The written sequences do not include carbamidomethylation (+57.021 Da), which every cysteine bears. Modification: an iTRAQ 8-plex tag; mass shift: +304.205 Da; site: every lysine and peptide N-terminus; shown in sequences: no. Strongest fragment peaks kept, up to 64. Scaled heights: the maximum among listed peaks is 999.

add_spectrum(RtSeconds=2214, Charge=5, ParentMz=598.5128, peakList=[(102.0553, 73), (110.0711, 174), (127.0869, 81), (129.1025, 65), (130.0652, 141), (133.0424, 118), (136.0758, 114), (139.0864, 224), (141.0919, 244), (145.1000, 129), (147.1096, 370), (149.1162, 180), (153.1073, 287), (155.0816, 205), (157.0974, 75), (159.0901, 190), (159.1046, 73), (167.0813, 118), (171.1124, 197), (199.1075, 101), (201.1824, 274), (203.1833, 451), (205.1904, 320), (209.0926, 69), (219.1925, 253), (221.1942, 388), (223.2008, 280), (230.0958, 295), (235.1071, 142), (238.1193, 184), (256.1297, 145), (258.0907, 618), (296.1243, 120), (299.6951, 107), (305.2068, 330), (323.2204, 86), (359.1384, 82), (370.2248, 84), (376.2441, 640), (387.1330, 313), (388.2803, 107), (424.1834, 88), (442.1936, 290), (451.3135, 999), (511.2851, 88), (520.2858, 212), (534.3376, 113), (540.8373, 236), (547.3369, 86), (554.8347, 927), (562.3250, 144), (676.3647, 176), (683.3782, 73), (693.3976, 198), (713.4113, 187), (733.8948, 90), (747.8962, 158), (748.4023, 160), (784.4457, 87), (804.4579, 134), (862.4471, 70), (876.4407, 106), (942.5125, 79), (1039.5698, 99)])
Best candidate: AWNKPCEPCPTPGTADFK, 99%
Mods: only the fixed ones; Theoretical neutral mass: 2987.5402 Da; Matched intensity: 40%; Bond coverage: 13 of 17; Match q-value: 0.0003; Measured neutral mass: 2987.528 Da; Stretches of unproven order: P5-C6, P8-C9, P10-T11, G13-T14
Assignments: y1 = 451.3135, b4^2 = 554.8347, b1 = 376.2441, int(PCE) = 387.1330, y7^2 = 520.2858, immonium W = 159.0901, y3 = 713.4113, b3 = 676.3647, b7^2 13C = 748.4023, b7^2 = 747.8962, int(TPG) = 256.1297, b2 = 562.3250, immonium C(cam) = 133.0424, a2 = 534.3376, y2^2 = 299.6951, b9^2 = 876.4407, y7 = 1039.5698, y7-H2O^2 = 511.2851, y4 = 784.4457, int(CPT) = 359.1384, y6 = 942.5125, b6^2 = 683.3782, immonium E = 102.0553

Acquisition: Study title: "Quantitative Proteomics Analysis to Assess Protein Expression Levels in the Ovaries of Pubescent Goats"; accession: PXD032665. Organism of origin: Capra hircus. Sample conditions: strain: Anhui white goat; material: ovary; itraq mix: prepubertal and pubertal ovaries. The digestion used trypsin. Data were collected on Q Exactive HF.